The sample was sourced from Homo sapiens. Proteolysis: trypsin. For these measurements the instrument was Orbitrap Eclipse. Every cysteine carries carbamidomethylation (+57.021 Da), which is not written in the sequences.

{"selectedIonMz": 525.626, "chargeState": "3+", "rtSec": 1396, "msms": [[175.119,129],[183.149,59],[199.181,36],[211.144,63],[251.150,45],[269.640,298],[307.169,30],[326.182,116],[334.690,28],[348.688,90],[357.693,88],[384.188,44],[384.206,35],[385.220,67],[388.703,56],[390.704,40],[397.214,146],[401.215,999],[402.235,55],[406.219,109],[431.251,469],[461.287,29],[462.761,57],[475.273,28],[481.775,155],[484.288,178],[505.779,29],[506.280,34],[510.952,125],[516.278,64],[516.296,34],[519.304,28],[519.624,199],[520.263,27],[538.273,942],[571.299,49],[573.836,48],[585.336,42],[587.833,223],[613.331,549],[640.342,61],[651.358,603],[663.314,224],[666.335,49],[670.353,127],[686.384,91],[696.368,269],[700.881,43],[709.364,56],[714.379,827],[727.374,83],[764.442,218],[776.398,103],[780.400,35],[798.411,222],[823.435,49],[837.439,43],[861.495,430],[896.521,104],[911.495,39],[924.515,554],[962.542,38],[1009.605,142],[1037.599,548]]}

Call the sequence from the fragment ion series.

Given a precursor m/z of 525.626 and a charge of 3+, the neutral mass equals 1573.856 Da.

With water plus a proton (19.018) as the starting point, the y ladder from the C-terminus reads:
y1 175.119: +156.101 = R
y3 401.215: +226.096 = possibly E + P
y4 538.273: +137.058 = H
y5 651.358: +113.085 = L/I
y6 764.442: +113.084 = L/I
y7 861.495: +97.053 = P
y8 962.542: +101.047 = T
MH+ minus the last y ion: 612.32 = an unresolved gap

b series (read from the N-terminus; start 1.007, a proton):
b? 385.220: +384.213 = an unresolved gap
b? 484.288: +99.068 = V
b? 613.331: +129.043 = E
b? 714.379: +101.048 = T
b? 924.515: +210.136 = possibly L/I + P
b? 1037.599: +113.084 = L/I

The steps fix <gap 384.213>VETPLLH<gap 226.096>R, where a mass stands for residues that they leave open. Any L could be I.

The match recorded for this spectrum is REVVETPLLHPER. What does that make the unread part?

The gap of 384.213 is REV, calculated 384.212.
The gap of 226.096 is PE, calculated 226.095.
Whole peptide: calculated 1573.858 Da, measured 1573.856.

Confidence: 0.99
Annotated peaks: y1+ 175.119 | internal PL-CO 183.149 | internal PL 211.144 | internal LH 251.150 | y4++ 269.640 | b5++ 307.169 | y5++ 326.182 | b6-H2O++ 348.688 | b6++ 357.693 | y3-NH3+ 384.188 | b3+ 385.220 | b7-H2O++ 397.214 | y3+ 401.215 | b7++ 406.219 | y7++ 431.251 | internal PLLH 461.287 | b8++ 462.761 | y8++ 481.775 | b4+ 484.288 | b9++ 519.304 | p-H2O+++ 519.624 | y4-H2O+ 520.263 | y4+ 538.273 | a5+ 585.336 | b10++ 587.833 | b5+ 613.331 | y5+ 651.358 | a6+ 686.384 | b6-H2O+ 696.368 | b12++ 700.881 | b6+ 714.379 | y6+ 764.442 | y7+ 861.495 | a8+ 896.521 | b8+ 924.515 | y8+ 962.542 | a9+ 1009.605 | b9+ 1037.599